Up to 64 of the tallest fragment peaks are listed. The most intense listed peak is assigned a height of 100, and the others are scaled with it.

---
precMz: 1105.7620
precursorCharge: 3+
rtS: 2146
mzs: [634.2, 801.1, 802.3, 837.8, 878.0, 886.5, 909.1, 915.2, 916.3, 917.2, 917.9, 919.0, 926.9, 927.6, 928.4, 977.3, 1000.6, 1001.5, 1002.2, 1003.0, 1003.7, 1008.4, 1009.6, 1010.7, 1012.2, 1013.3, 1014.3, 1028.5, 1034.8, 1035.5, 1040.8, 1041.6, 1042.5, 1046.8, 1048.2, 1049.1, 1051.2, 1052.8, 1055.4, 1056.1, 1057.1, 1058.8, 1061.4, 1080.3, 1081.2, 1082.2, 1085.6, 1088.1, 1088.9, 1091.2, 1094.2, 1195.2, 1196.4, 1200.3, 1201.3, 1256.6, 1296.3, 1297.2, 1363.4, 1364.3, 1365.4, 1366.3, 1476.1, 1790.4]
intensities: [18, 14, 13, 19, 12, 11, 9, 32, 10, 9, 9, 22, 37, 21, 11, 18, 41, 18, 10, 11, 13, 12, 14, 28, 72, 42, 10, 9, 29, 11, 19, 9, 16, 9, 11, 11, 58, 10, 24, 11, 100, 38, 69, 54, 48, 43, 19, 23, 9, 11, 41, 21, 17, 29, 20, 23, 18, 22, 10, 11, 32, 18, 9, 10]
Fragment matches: 634.2 [y6], 801.1 [y7 +S[Phospho]], 915.2 [y8 +N], 1012.2 [y9 +P], 1200.3 [y11 +TS], 1363.4 [y12 +Y], 926.9 [y17²⁺], 1010.7 [y18²⁺ +S[Phospho]], 1080.3 [b8], 1195.2 [b9 +D], 1296.3 [b10 +T], 837.8 [b14²⁺], 1058.8 [b17²⁺ +DYY], 1365.4 [b11-H3PO4], 878.0 [y17-H3PO4²⁺ or y16²⁺], 916.3 [y8 13C], 1013.3 [y9 13C], 1196.4 [b9 13C], 1201.3 [y11 13C], 1366.3 [b11-H3PO4 13C]
Top hit: [TMT6plex]-SGSM[Oxidation]EEDVDTS[Phospho]PGGDYYTSPNS[Phospho]PTSSSR
Match probability: 55%
Runners-up: [TMT6plex]-SGS[Phospho]M[Oxidation]EEDVDTSPGGDYYTSPNS[Phospho]PTSSSR 10%; [TMT6plex]-S[Phospho]GSM[Oxidation]EEDVDTSPGGDYYTSPNS[Phospho]PTSSSR 10%; another sequence or form 25%
The site of the modification is ambiguous.

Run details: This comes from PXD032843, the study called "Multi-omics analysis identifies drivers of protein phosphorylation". The sample derives from Mus musculus. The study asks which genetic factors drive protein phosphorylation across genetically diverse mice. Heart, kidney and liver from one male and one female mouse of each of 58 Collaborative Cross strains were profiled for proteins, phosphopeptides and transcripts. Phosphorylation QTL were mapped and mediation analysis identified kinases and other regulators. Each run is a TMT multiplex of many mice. Sample details: strain: Collaborative Cross strains (mixed in multiplex); material: liver; treatment: fasted 6 hours; extract: Fe-NTA phosphopeptide enrichment; multiplexed samples: male and female mice of 58 Collaborative Cross strains plus pooled reference. Peptides were generated by digestion with trypsin. The spectra were recorded with CID fragmentation. Fragment m/z values are accurate only to about 0.5.